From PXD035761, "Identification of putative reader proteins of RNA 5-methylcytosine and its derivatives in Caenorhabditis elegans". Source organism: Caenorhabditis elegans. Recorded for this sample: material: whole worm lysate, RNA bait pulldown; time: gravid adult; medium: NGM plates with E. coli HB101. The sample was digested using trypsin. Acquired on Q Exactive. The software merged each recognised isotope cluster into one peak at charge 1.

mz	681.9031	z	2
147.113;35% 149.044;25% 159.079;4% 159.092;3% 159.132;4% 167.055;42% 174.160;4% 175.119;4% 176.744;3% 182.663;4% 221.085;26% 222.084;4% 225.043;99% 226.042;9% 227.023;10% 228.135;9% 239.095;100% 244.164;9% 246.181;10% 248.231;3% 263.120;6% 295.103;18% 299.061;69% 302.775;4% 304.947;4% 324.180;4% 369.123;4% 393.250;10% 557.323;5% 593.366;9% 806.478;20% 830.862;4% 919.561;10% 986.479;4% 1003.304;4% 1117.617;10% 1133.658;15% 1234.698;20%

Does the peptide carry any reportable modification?
Nope.

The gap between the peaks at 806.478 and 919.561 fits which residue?
Between the peaks lies a gap of 113.083, matching leucine or isoleucine (L/I), for which the residue mass is 113.084.

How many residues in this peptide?
Length: 12 residues.

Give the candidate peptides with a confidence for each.
KTDVINVSIFVK [99%]

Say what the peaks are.
147.113	y1
246.181	y2
393.250	y3
593.366	y5
806.478	y7
919.561	y8
1133.658	y10
1234.698	y11
1117.617	b10

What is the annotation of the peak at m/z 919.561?
What appears at m/z 919.561 is y8, namely the last 8 residues (INVSIFVK), charge 1+.

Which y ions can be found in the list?
y1, y2, y3, y5, y7, y8, y10 and y11.

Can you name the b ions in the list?
b10.

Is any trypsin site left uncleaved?
1 found, after K1.